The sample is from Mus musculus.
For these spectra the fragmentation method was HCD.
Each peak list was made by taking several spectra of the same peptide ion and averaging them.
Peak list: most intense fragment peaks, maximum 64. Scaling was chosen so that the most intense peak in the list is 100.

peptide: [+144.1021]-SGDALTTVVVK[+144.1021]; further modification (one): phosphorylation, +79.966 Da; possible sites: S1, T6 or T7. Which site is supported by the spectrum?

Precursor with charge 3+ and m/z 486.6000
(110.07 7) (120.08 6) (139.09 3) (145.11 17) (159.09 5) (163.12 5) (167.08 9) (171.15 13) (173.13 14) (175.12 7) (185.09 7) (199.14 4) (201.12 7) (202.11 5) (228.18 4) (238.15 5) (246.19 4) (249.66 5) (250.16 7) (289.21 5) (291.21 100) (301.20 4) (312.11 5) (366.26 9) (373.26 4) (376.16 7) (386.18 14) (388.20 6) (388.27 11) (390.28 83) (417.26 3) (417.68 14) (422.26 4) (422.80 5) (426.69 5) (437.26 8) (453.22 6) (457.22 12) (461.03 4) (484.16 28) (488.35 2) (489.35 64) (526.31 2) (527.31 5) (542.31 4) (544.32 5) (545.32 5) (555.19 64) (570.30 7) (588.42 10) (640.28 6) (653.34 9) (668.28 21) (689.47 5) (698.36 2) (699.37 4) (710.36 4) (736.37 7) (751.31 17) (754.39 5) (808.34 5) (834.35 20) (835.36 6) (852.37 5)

The modified site is S1, giving [+144.1021]-S[+79.9663]GDALTTVVVK[+144.1021]. When tested against b(3) at 484.16, b(4) at 555.19 and b(5) at 668.28, the placement at S1 holds and the placement at T6 does not. Evidence: b(3) at 484.16, b(4) at 555.19 and b(5) at 668.28. Fits S1. Does not fit T7.

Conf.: 0.99
Fragment assignments:
* 145.11 = tag ion
* 171.15 = internal-VV-28
* 173.13 = internal-TV-28
* 199.14 = internal-VV
* 201.12 = internal-TV
* 291.21 = y(1)
* 312.11 = b(1)
* 386.18 = b(3)-98
* 390.28 = y(2)
* 457.22 = b(4)-98
* 484.16 = b(3)
* 489.35 = y(3)
* 555.19 = b(4)
* 570.30 = b(5)-98
* 588.42 = y(4)
* 640.28 = a(5)
* 668.28 = b(5)
* 689.47 = y(5)
* 751.31 = b(6)-18